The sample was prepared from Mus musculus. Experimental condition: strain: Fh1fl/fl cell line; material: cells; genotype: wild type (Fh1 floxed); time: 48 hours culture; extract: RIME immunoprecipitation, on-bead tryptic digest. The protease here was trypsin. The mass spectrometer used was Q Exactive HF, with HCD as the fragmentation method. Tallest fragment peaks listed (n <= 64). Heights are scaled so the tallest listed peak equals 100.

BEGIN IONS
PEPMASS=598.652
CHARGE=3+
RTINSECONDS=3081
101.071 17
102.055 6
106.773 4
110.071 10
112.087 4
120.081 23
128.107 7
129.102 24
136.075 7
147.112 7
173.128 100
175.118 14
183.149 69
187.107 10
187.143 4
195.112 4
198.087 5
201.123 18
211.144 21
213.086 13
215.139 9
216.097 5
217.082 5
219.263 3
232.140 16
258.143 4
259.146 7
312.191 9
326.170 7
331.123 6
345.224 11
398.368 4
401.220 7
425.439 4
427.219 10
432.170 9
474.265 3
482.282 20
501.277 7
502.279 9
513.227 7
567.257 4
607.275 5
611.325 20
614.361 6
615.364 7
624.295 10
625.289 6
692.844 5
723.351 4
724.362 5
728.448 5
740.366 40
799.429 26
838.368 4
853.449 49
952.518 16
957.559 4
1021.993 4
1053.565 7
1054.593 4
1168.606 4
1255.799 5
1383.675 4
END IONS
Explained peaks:
y1 +R 175.118
y2 +G 232.140
y3 +L 345.224
y4 +H 482.282
y5 +E 611.325
y6 +E 740.366
y7 +I 853.449
y8 +V 952.518
y9 +T 1053.565
y12 +TDN 1383.675
b2 +TV 201.123
a2 173.128
int. PL-CO 183.149
int. LT-CO 187.143
int. NT-H2O 198.087
int. PL 211.144
int. LT 215.139
int. NT 216.097
int. TD 217.082
int. PLT 312.191
int. TDN 331.123
int. PLTD 427.219
int. TDNT 432.170
E immonium 102.055
H immonium 110.071
R-NH3 immonium 112.087
Sequences that fit: {"TVPLTDNTVIEEHLGR": "99%"}
Formula: C77H128N22O27; Calculated monoisotopic mass: 1792.9319 Da; Matched intensity: 63%; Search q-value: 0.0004; Precursor neutral mass: 1792.934 Da; Order taken from the database: T1-V2, P3-L4, T5-N7